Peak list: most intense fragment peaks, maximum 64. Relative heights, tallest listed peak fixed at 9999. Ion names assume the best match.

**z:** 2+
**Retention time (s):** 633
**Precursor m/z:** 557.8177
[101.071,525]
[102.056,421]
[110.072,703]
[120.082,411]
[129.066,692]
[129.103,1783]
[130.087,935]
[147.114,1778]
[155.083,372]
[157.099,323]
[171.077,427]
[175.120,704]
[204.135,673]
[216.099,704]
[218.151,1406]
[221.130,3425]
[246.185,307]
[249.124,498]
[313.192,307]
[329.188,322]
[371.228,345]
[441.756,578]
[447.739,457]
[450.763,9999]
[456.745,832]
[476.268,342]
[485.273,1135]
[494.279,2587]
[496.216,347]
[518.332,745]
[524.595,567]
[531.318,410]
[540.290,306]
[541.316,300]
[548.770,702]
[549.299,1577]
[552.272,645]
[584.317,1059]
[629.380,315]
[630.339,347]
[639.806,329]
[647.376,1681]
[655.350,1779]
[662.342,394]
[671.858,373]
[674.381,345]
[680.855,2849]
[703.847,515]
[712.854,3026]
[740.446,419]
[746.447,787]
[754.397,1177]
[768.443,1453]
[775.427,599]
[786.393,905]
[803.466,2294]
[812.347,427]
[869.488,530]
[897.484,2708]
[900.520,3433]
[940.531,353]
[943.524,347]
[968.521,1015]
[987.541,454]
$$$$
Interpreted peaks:
m/z 147.11: y(1) +K
m/z 218.15: y(2) +A
m/z 531.32: y(5) +ALE
m/z 584.32: b(5)
m/z 655.35: b(6) +A
m/z 768.44: b(7) +L
m/z 897.48: b(8) +E
m/z 968.52: b(9) +A
m/z 129.10: y(1)-H2O
m/z 130.09: y(1)-NH3
m/z 329.19: y(3)-H2O
m/z 740.45: a(7)
m/z 869.49: a(8)
m/z 940.53: a(9)
m/z 549.30: prec-NH3++
m/z 102.06: imm E
Proposed peptide: RVVNDALEAK - very strong, 99%
Modified residues: none
Backbone bonds with an ion: 5 of 9
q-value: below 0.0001
Stretches of unproven order: R1-D5

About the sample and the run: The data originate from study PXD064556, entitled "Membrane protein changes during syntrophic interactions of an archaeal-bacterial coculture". The study's record names Nitratidesulfovibrio vulgaris str. Hildenborough and Methanococcus maripaludis S2. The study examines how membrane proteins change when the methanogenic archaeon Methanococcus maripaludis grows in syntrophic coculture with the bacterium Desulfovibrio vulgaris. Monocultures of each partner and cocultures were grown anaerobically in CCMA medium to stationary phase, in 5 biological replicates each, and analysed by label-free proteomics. Recorded for this sample: material: whole cells; medium: CCMA medium, anaerobic, 37 °C; time: stationary phase. The proteins had been digested by trypsin. The measurements used Orbitrap Exploris 480 as the mass spectrometer and HCD for fragmentation.